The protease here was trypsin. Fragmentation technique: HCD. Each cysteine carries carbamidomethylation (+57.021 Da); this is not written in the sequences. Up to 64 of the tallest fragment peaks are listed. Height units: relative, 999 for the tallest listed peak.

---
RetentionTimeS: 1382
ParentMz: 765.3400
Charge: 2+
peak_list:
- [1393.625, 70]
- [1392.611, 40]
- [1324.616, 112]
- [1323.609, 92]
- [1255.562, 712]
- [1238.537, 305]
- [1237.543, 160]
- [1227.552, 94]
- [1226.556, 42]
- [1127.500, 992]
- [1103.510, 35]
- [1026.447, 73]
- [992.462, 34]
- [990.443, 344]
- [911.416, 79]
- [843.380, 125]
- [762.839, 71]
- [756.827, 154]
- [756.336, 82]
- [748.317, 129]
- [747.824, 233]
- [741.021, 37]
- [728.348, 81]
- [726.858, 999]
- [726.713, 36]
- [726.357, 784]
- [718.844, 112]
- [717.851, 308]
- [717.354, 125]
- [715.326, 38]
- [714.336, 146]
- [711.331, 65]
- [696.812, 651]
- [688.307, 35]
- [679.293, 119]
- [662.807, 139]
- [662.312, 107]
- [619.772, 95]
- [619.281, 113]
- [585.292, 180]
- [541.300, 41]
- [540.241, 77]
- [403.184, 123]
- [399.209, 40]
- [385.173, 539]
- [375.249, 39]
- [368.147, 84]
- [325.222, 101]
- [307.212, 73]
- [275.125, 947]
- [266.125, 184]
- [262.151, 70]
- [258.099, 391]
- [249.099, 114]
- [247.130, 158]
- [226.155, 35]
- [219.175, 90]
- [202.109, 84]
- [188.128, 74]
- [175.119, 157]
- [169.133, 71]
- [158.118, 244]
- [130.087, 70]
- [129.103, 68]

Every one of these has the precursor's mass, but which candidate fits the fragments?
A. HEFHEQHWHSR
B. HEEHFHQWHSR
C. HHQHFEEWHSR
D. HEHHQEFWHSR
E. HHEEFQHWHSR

Selected: C, HHQHFEEWHSR. Matches among the b and y ions: 6 for A, 6 for B, 14 for C, 6 for D and 8 for E.

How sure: very high
Ions assigned: 175.119 is y1 | 247.130 is a2 | 262.151 is y2 | 266.125 is internal-HQ | 275.125 is b2 | 385.173 is b3-H2O | 399.209 is y3 | 403.184 is b3 | 540.241 is b4 | 585.292 is y4 | 619.281 is y9-H2O 2+ | 619.772 is y9-NH3 2+ | 688.307 is y10-NH3 2+ | 696.812 is y10 2+ | 714.336 is y5 | 756.336 is prec-H2O 2+ | 756.827 is prec-NH3 2+ | 843.380 is y6 | 990.443 is y7 | 1127.500 is y8 | 1237.543 is y9-H2O | 1238.537 is y9-NH3 | 1255.562 is y9 | 1392.611 is y10